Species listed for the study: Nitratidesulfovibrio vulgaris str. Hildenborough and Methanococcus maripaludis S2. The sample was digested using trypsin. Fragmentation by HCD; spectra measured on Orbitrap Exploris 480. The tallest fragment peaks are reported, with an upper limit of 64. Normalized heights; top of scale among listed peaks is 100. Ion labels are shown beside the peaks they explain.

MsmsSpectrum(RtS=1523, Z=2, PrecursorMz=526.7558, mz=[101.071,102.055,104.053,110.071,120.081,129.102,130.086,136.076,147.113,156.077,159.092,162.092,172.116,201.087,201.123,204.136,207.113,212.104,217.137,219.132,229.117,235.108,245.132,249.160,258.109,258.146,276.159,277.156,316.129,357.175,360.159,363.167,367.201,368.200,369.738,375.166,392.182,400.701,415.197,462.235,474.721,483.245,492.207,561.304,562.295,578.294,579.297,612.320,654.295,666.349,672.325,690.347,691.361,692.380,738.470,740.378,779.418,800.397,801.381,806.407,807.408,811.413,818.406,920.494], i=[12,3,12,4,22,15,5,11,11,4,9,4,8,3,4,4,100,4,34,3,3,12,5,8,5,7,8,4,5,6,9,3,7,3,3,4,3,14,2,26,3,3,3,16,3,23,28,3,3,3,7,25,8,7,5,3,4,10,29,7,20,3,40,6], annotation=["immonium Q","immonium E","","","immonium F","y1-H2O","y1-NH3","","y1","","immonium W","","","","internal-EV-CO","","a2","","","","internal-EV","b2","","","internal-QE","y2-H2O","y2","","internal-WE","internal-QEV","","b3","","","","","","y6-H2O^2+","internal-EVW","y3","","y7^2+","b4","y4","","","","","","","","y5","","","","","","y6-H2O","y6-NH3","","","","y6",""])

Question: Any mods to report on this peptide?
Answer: None.

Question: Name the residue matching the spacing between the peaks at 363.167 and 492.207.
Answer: The two peaks differ by 129.040; this matches glutamate (E), residue mass 129.043.

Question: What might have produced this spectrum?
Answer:
* SFQEVWEK (prob. 99%)
Likely interfering peptide: MIDIPNYGK, charge 2, m/z 525.77; its peaks: 204.136 -> y2, 245.132 -> b2, 360.159 -> b3, 367.201 -> y3, 578.294 -> y5, 806.407 -> y7